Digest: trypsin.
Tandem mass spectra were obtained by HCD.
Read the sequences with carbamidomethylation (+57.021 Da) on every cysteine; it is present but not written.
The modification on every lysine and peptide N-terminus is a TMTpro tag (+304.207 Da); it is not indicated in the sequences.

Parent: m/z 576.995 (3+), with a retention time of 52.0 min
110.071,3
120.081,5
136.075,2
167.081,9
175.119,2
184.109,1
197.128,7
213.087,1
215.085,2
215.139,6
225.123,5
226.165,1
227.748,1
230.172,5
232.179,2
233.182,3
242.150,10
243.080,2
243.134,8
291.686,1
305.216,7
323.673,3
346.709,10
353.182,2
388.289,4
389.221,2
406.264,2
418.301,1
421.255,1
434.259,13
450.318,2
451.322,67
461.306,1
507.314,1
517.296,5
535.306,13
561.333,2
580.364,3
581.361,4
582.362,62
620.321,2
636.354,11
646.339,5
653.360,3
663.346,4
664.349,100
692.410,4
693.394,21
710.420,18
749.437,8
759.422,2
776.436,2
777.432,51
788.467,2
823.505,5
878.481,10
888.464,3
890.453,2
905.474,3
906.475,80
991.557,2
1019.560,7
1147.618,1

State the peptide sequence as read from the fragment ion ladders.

Charge 3+ and m/z 576.995 put the neutral mass of the precursor at 1727.963 Da.

y-ion ladder, read starting at the C-terminus, from H2O plus a proton (19.018):
y1 451.322: +432.304 = K(+304.21)
y2 582.362: +131.040 = M
y3 710.420: +128.058 = Q
y4 823.505: +113.085 = L/I
The gap from the last y ion to the whole peptide (MH+) is 905.47, which corresponds to a gap of unknown composition

b fragments, read from the N-terminus, starting with one proton (1.007):
b1 434.259: +433.252 = E with the terminal +304.21
b2 535.306: +101.047 = T
b3 664.349: +129.043 = E
b4 777.432: +113.083 = L/I
b5 906.475: +129.043 = E
b6 1019.560: +113.085 = L/I
b7 1147.618: +128.058 = Q
Delta (MH+ - H2O - last b): 563.34 = a gap (could be K(+304.21) + M, in either order)

Calculated mass 1727.962 Da; matched peptide ETELELQMK. The ladders do not distinguish L from I.

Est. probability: 99%
Annotated peaks: y1 = 451.322; y1(2+) = 226.165; y2 = 582.362; y2(2+) = 291.686; y3 = 710.420; y4 = 823.505; b1 = 434.259; b2 = 535.306; b3 = 664.349; b4 = 777.432; b5 = 906.475; b6 = 1019.560; b7 = 1147.618; y3-18 = 692.410; y3-17 = 693.394; b2-18 = 517.296; b3-18 = 646.339; b4-18 = 759.422; b5-18 = 888.464; a1 = 406.264; a2 = 507.314; a3 = 636.354; a4 = 749.437; a5 = 878.481; internal EL-28 = 215.139; internal EL-18 = 225.123; internal LQ = 242.150; internal EL = 243.134; cleaved tag = 305.216